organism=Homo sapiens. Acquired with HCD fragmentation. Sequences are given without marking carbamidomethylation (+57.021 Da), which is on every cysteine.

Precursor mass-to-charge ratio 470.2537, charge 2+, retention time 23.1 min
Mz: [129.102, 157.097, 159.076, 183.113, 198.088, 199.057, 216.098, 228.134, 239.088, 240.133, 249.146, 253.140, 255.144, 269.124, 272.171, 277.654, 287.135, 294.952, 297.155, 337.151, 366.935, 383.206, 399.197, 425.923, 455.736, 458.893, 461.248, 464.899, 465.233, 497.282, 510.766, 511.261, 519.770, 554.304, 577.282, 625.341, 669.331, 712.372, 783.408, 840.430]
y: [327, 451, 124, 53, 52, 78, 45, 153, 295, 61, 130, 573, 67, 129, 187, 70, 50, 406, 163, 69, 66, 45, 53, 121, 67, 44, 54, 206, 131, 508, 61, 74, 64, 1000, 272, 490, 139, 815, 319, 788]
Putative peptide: VGASAGPQPR
Posterior probability: 99%
Formula: C39H66N14O13
Monoisotopic mass: 938.4934 Da
Explained intensity: 65%
Bond coverage: 7 of 9
Protein: Beta-taxilin (TXLNB, Q8N3L3)
Protein positions: 664-673
Observed mass: 938.493 Da
Order taken from the database: P7-Q8, P9-R10
Fragment annotation:
- y2, 272.171
- y4, 497.282
- y5, 554.304
- y5^2, 277.654
- y6, 625.341
- y7, 712.372
- y8, 783.408
- y9, 840.430
- b2, 157.097
- b3, 228.134
- y2-17, 255.144
- y3-17, 383.206
- b4-18, 297.155
- a2, 129.102
- prec-18^2, 461.248
- int(AS), 159.076
- int(GAS-18), 198.088
- int(GAS), 216.098
- int(GASA), 287.135